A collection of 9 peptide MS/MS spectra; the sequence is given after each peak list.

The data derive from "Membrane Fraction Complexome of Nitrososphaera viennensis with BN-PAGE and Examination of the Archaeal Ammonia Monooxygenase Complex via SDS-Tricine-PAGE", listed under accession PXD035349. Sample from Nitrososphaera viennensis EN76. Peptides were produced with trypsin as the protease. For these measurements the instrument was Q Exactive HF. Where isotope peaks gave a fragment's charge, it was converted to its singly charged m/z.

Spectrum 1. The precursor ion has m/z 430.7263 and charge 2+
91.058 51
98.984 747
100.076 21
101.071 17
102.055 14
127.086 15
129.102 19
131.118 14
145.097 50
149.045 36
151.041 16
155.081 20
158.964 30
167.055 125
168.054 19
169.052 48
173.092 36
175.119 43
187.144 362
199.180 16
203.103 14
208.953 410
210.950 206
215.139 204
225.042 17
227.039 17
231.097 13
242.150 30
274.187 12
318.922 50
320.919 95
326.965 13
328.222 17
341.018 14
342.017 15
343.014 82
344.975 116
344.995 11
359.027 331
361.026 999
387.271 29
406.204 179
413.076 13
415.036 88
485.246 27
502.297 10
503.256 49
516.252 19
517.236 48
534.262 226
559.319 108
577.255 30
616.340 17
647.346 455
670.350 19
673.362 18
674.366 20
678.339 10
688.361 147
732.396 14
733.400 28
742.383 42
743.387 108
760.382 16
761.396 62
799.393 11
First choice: ATEGDLVR
ID confidence: good
Interpreted peaks:
102.055  Imm-E
145.097  a2
155.081  b2-H2O
173.092  b2
175.119  y1
274.187  y2
387.271  y3
502.297  y4
559.319  y5
670.350  y6-H2O
688.361  y6

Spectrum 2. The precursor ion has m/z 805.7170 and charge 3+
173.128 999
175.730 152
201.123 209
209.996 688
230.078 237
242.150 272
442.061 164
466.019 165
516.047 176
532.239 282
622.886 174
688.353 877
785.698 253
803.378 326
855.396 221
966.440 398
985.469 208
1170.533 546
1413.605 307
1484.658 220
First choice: TVDNFIQLANEGFYDGTAFHR
ID confidence: good
Interpreted peaks:
173.128  a2
201.123  b2
230.078  internal-DN
242.150  internal-IQ
688.353  y6
803.378  y7
966.440  y8
1170.533  y10
1413.605  y12
1484.658  y13

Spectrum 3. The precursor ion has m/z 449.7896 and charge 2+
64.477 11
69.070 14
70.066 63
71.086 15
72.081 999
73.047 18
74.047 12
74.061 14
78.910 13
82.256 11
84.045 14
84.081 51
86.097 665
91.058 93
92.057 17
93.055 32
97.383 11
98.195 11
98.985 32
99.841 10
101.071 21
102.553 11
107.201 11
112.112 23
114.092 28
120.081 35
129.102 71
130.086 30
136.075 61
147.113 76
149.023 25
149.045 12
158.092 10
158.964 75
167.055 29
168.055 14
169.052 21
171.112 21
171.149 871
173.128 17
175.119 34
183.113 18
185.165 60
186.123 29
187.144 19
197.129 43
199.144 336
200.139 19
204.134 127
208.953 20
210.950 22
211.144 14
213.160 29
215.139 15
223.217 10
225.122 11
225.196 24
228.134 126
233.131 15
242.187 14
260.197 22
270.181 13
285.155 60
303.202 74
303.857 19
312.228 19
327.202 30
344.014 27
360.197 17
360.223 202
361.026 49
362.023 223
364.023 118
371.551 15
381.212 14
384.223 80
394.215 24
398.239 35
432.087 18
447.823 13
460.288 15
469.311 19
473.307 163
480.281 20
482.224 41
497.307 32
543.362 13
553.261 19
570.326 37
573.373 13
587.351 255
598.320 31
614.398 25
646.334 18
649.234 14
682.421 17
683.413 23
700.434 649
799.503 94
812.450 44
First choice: VVINIGVGK
ID confidence: firm
Interpreted peaks:
72.081  Imm-V
84.081  Imm-K-NH3
86.097  Imm-L/I
129.102  y1-H2O
130.086  y1-NH3
147.113  y1
171.112  internal-IG
171.149  a2
185.165  internal-VI-CO
186.123  y2-H2O
199.144  b2
200.139  internal-IN-CO
204.134  y2
213.160  internal-VI
228.134  internal-IN
270.181  internal-IGV
285.155  internal-NIG
303.202  y3
312.228  b3
327.202  internal-VIN
360.223  y4
384.223  internal-NIGV
398.239  internal-INIG
473.307  y5
570.326  y6-NH3
587.351  y6
683.413  y7-NH3
700.434  y7
799.503  y8

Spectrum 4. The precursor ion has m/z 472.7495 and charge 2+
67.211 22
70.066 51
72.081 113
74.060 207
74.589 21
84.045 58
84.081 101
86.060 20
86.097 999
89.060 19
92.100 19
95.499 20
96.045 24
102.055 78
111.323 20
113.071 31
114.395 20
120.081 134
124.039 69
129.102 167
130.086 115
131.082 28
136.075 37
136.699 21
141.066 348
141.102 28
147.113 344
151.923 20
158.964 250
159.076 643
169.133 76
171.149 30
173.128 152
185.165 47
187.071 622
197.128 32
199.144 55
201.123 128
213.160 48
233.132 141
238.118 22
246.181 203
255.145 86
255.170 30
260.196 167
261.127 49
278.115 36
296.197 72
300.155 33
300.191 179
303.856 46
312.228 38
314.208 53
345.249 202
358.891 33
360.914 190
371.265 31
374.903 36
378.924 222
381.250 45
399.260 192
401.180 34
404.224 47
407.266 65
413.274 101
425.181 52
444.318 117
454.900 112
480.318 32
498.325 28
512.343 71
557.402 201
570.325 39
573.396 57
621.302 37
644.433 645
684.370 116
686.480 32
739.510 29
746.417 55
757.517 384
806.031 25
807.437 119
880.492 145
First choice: M[Oxidation]LNYFLK
ID confidence: firm
Interpreted peaks:
84.081  Imm-K-NH3
86.097  Imm-L/I
120.081  Imm-F
129.102  y1-H2O
130.086  y1-NH3
136.075  Imm-Y
147.113  y1
197.128  b2-CH4SO
233.132  a2
260.196  y2
261.127  b2
407.266  y3
425.181  internal-NYF
570.325  y4
621.302  b5-CH4SO
684.370  y5

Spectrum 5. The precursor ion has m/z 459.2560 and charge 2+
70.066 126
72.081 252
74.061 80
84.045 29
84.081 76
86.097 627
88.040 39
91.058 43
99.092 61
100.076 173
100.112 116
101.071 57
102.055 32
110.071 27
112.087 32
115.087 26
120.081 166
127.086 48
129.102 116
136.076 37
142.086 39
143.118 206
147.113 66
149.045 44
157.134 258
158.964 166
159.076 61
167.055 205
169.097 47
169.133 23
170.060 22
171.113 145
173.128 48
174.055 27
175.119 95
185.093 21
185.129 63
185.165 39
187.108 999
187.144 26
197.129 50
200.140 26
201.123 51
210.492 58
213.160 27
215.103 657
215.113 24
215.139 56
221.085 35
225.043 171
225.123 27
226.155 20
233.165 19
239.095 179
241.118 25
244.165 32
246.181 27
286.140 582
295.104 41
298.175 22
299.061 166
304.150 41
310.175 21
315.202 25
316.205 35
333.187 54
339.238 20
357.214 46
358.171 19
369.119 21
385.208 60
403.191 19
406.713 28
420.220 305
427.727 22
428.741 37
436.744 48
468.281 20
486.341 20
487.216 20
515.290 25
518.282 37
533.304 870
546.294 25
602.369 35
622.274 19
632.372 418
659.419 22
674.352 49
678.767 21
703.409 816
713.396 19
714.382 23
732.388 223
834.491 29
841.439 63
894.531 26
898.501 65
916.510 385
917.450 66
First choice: DVAVLSTGR
ID confidence: firm
Interpreted peaks:
72.081  Imm-V
74.061  Imm-T
86.097  Imm-L/I
88.040  a1
112.087  Imm-R-NH3
143.118  internal-VA-CO
159.076  internal-TG
171.113  internal-VA
173.128  internal-LS-CO
175.119  y1
185.165  internal-VL-CO
187.108  a2
201.123  internal-LS
213.160  internal-VL
215.103  b2
215.113  y2-NH3
286.140  b3
333.187  y3
357.214  a4
385.208  b4
403.191  y4-NH3
420.220  y4
515.290  y5-H2O
533.304  y5
632.372  y6
703.409  y7

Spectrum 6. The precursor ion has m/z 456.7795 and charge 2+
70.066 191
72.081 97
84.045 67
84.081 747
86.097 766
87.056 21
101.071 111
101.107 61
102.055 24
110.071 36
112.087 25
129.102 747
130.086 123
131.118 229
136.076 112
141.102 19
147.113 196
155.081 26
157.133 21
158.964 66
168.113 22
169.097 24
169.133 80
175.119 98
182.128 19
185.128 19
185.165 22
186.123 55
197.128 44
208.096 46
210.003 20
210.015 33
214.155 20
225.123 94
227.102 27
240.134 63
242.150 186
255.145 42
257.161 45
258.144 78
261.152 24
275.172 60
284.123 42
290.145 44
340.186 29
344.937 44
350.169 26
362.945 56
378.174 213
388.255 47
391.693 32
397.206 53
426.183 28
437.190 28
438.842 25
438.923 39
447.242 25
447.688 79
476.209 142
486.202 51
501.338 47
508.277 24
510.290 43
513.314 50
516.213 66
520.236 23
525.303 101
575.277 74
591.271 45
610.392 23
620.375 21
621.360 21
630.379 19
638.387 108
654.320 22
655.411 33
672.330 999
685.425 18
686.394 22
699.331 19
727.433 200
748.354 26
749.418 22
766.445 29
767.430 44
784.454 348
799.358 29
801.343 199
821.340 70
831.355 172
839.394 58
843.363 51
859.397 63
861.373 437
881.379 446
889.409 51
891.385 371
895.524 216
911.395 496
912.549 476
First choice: KGPELLQK
ID confidence: firm
Interpreted peaks:
70.066  Imm-P
84.045  Imm-E-H2O
84.081  Imm-K-NH3
86.097  Imm-L/I
101.071  Imm-Q
101.107  a1
102.055  Imm-E
129.102  y1-H2O
130.086  y1-NH3
147.113  y1
168.113  b2-H2O
169.097  b2-NH3
186.123  b2
257.161  y2-H2O
258.144  y2-NH3
275.172  y2
284.123  internal-GPE
340.186  internal-PEL
388.255  y3
397.206  internal-GPEL
501.338  y4
508.277  b5-NH3
525.303  b5
610.392  a6
620.375  b6-H2O
621.360  b6-NH3
630.379  y5
638.387  b6
727.433  y6
749.418  b7-NH3
766.445  b7
767.430  y7-NH3
784.454  y7
912.549  prec

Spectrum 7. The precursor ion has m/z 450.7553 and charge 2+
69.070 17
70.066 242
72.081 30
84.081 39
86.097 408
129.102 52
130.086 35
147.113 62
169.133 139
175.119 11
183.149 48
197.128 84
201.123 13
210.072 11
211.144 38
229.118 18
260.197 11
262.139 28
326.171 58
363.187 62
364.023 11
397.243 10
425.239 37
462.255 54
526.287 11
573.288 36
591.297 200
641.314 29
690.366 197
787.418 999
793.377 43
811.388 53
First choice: IPVEVTDK
ID confidence: firm
Interpreted peaks:
70.066  Imm-P
72.081  Imm-V
84.081  Imm-K-NH3
86.097  Imm-L/I
129.102  y1-H2O
130.086  y1-NH3
147.113  y1
169.133  internal-PV-CO
183.149  a2
197.128  internal-PV
201.123  internal-VT
211.144  b2
229.118  internal-VE
262.139  y2
326.171  internal-PVE
363.187  y3
425.239  internal-PVEV
462.255  y4
526.287  internal-PVEVT
573.288  y5-H2O
591.297  y5
641.314  internal-PVEVTD
690.366  y6
787.418  y7

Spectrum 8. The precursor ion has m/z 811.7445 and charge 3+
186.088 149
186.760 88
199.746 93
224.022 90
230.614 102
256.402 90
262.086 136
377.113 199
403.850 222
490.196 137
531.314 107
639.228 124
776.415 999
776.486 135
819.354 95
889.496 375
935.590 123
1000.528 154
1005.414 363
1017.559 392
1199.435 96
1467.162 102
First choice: M[Oxidation]NDIDTLADLGQLQIGSTGDVIK
ID confidence: good
Interpreted peaks:
186.088  internal-GQ
262.086  b2
377.113  b3
490.196  b4
531.314  y5
776.415  y8
819.354  b7
889.496  y9
1000.528  y10-NH3
1005.414  b9
1017.559  y10

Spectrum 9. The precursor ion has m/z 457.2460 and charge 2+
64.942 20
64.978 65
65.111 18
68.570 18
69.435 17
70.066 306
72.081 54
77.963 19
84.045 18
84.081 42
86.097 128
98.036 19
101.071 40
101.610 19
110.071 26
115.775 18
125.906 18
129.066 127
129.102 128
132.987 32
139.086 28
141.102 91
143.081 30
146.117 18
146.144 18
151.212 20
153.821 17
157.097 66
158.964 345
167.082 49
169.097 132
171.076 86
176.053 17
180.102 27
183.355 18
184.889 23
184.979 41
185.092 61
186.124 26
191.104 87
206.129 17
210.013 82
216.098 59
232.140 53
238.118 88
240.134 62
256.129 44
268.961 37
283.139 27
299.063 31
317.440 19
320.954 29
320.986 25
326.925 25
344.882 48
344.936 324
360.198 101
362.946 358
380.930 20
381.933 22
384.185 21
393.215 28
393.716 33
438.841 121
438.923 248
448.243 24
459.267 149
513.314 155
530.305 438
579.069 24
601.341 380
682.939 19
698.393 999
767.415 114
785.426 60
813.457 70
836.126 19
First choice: GASPAAVQGR
ID confidence: firm
Interpreted peaks:
70.066  Imm-P
72.081  Imm-V
84.045  Imm-Q-NH3
101.071  a2
129.066  b2
141.102  internal-PA-CO
143.081  internal-AA
157.097  internal-SP-CO
167.082  internal-SP-H2O
169.097  internal-PA
185.092  internal-SP
216.098  b3
232.140  y2
238.118  internal-ASP-H2O
240.134  internal-PAA
256.129  internal-ASP
360.198  y3
384.185  b5
393.215  y8 2+
448.243  prec-H2O 2+
459.267  y4
530.305  y5
601.341  y6
698.393  y7
767.415  y8-H2O
785.426  y8